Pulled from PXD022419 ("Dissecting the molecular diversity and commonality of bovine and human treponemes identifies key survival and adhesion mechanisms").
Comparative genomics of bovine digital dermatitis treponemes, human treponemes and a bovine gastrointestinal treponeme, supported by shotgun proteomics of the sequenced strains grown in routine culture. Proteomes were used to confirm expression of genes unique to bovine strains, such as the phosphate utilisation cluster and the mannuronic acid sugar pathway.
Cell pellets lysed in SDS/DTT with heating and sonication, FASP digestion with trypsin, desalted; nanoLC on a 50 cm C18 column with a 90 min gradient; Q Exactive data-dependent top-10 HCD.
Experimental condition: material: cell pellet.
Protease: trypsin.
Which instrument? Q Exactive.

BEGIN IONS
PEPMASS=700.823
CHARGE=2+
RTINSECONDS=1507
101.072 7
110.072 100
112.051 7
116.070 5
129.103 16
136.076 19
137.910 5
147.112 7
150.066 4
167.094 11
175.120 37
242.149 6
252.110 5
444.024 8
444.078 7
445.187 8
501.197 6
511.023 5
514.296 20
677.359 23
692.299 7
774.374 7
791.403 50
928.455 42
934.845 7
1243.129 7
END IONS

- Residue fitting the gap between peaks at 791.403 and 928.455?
  A gap of 137.052 fits histidine (H), residue mass 137.059.

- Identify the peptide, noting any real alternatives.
  DYGHHNYPLER
Confidence: firm, 99%
Other contenders: -

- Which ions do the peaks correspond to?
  [(110.072, "immonium H"), (791.403, "y6"), (928.455, "y7"), (175.120, "y1"), (677.359, "y5"), (514.296, "y4"), (136.076, "immonium Y"), (692.299, "parent-NH3(2+)"), (774.374, "y6-NH3"), (252.110, "internal HN")]

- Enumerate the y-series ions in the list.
  y1, y4, y5, y6 and y7.

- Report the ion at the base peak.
  m/z 110.072 represents immonium H, namely the immonium ion of histidine.

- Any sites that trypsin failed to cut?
  No missed cleavages.